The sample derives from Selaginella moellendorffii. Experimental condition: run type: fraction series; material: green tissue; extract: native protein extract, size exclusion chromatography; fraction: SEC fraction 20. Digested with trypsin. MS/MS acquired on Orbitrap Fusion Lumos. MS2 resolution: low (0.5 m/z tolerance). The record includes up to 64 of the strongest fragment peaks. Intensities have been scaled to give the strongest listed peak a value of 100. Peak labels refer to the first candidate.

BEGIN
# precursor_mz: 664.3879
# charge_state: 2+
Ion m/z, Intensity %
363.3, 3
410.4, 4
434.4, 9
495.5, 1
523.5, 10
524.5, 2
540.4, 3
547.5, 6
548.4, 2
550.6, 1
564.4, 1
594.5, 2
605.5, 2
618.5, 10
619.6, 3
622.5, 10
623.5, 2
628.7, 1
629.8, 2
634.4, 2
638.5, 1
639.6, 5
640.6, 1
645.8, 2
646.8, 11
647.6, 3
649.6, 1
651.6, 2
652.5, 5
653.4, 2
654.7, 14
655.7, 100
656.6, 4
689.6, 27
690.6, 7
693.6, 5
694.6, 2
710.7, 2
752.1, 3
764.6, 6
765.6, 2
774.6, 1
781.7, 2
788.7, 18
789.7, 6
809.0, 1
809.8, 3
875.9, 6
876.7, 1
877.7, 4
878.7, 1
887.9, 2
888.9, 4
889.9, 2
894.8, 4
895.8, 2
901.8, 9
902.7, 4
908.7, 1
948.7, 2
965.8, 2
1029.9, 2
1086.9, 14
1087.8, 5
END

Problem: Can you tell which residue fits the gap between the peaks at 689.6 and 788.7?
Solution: The spacing comes out at 99.1. That corresponds to valine (V), residue mass 99.1.

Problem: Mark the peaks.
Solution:
p-H2O(2+)	655.7
y7	689.6
y8	788.7
y11	1086.9
b5-NH3	523.5
y6	618.5
b6-NH3	622.5
y9	901.8
y4	434.4
y7+i	690.6
y5	547.5
b8-NH3	764.6
y8+i	789.7
b7-NH3	693.6
y11+i	1087.8
b6	639.6
b9	894.8
b4-NH3	410.4
y9+i	902.7
b9-NH3	877.7
y3	363.3
y6+i	619.6
b5	540.4
b7	710.7
b6-NH3+i	623.5
b8	781.7
b5-NH3+i	524.5
b9+i	895.8
b8-NH3+i	765.6
b7-NH3+i	694.6
y5+i	548.4
b9-NH3+i	878.7
b6+i	640.6

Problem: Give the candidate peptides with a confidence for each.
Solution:
1) QIGQLVAALATSR	99%